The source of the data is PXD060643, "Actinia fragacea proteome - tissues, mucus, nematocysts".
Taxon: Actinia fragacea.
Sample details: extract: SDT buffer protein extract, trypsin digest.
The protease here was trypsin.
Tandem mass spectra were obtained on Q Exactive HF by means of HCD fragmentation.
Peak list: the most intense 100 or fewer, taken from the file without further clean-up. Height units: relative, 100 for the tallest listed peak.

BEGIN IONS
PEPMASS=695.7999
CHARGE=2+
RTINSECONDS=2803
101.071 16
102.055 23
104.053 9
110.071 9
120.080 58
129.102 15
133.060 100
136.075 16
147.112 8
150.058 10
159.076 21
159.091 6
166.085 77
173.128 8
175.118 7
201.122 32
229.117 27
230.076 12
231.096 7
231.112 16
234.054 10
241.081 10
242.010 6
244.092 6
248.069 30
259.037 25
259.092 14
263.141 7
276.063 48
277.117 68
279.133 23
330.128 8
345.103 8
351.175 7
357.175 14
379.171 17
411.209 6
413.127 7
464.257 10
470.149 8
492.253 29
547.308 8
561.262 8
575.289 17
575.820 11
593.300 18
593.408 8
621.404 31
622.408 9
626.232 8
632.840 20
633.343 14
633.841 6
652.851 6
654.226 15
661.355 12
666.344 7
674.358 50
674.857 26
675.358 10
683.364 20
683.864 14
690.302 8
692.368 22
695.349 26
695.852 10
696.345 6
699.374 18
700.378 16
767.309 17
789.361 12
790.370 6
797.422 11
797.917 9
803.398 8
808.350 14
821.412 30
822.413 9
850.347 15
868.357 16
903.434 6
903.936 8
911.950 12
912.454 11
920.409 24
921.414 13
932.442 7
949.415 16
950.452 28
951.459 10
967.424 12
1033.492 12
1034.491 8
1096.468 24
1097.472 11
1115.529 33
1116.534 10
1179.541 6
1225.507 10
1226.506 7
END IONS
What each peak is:
ion	m/z
immonium E	102.055
immonium H	110.071
immonium F	120.080
y(1)	166.085
a(2)	248.069
b(2)	276.063
y(2)-H2O	277.117
internal PSGH	379.171
internal PSGHL	492.253
internal PSGHLT	593.300
a(6)	626.232
b(6)	654.226
b(7)	767.309
b(8)-H2O	850.347
b(8)	868.357
b(9)-H2O	949.415
b(9)	967.424
b(10)	1096.468
b(10) isotope	1097.472
y(10)	1115.529
y(10) isotope	1116.534
b(11)	1225.507
b(11) isotope	1226.506
Candidate peptides:
- DC[Carbamidomethyl]PSGHLTVEEF, confident
Mods: carbamidomethylation on C2
Calculated monoisotopic mass: 1389.5871 Da
Intensity explained: 34%
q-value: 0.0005
Source protein: Neurocalcin homolog isoform X2 (LOC116305731, A0A6P8J169)
Residues: 37-48
Precursor neutral mass: 1389.585 Da
Termini: one end was not made by the enzyme